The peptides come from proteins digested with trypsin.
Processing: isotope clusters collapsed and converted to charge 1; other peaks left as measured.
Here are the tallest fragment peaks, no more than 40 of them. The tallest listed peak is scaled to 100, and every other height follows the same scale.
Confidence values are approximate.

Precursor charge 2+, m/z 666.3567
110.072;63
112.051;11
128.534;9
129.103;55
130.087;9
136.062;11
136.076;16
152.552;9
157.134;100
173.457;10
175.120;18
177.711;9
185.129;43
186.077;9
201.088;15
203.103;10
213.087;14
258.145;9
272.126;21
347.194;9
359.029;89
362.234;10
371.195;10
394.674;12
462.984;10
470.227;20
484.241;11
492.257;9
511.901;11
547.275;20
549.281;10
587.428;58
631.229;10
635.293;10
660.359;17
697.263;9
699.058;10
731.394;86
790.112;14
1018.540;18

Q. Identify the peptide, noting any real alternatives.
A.
1. LAETSVALAEAEK: 0.99

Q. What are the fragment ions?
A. y1-H2O (129.103), y1-NH3 (130.087), a2 (157.134), b2 (185.129), y2-H2O (258.145), internal AEA (272.126), y3 (347.194), b5-H2O (484.241), y5 (547.275), y6 (660.359), y7 (731.394), y10 (1018.540)